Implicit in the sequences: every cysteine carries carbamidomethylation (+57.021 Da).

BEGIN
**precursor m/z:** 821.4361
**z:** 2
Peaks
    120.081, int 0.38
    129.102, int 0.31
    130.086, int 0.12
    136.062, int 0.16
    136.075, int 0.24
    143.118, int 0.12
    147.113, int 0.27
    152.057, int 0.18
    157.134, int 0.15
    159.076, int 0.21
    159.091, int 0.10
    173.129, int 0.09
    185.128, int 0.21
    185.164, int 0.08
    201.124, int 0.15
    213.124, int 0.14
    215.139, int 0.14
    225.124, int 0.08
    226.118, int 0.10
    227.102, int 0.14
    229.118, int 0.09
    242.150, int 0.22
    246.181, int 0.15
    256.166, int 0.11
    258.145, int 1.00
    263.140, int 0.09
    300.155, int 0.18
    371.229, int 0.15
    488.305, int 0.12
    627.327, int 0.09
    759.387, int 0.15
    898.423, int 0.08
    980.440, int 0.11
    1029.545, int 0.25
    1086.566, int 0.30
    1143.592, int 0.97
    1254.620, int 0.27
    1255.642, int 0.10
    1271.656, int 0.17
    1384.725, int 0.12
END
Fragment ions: 129.10 (y1-18), 130.09 (y1-17), 147.11 (y1), 159.08 (b2), 201.12 (internal EV-28), 227.10 (internal PE), 229.12 (internal EV), 242.15 (internal LQ), 246.18 (y2), 258.15 (b3), 371.23 (b4), 488.31 (y4), 627.33 (y12-18^2), 1029.55 (y9), 1086.57 (y10), 1143.59 (y11), 1254.62 (y12-17), 1271.66 (y12), 1384.73 (y13)
Peptide: TGVLQGGPESEVEIVK (prob. 99%)
Share of listed intensity explained: 63% | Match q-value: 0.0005 | Protein's organism: Mus musculus | Neutral mass: 1640.858 Da | Residues whose order the peaks leave open: T1-G2, P8-V12, E13-I14

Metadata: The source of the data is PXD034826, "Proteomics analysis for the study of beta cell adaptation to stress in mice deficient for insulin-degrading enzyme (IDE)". Organism of origin: Mus musculus. Conditions of this sample: strain: NOD; material: pancreatic islets. Digested with trypsin. Spectrometer: timsTOF. Charge deconvolution was applied to those fragments whose charge was readable.